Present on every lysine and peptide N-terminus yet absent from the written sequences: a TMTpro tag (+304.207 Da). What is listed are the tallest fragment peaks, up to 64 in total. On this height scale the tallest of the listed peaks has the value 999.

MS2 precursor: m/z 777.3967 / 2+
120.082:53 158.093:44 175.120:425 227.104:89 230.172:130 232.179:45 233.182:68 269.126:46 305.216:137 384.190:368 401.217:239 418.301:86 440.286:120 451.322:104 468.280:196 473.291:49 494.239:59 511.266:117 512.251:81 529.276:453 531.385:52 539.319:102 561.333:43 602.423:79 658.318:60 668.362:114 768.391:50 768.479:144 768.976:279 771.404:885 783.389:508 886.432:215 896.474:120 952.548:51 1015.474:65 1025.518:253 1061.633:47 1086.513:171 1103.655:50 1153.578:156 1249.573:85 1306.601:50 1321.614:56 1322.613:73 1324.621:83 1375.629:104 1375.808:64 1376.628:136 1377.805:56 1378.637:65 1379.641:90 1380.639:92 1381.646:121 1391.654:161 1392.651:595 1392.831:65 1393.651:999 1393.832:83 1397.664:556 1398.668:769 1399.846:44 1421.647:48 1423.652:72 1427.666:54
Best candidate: YAEDLEQPER
P(correct): 99%
Mods: only the fixed ones; Formula: C61[13C]7H105N15[15N]2O24; Calculated monoisotopic mass: 1552.7694 Da; Share of listed intensity explained: 46%; Backbone bonds with an ion: 8 of 9; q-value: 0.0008; Protein match: SAM and SH3 domain-containing protein 1 (Sash1, P59808); Organism: Mus musculus; Observed mass: 1552.779 Da; Order not fixed by the main ion series: P8-E9
Peak assignments:
158.093 → y1-NH3
175.120 → y1
227.104 → PE internal
305.216 → whole tag
384.190 → y3-NH3
401.217 → y3
440.286 → a1
468.280 → b1
511.266 → y4-H2O
512.251 → y4-NH3
529.276 → y4
539.319 → b2
658.318 → y5
668.362 → b3
768.391 → parent-H2O++
771.404 → y6
783.389 → b4
886.432 → y7
896.474 → b5
1015.474 → y8
1025.518 → b6
1086.513 → y9
1153.578 → b7

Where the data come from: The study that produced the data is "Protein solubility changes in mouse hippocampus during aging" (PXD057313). The specimen is from Mus musculus. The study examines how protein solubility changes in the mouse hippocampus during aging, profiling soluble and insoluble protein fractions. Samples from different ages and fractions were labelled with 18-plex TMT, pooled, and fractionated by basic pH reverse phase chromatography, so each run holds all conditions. The proteins were cleaved with trypsin. Setup: Orbitrap Exploris 480, HCD.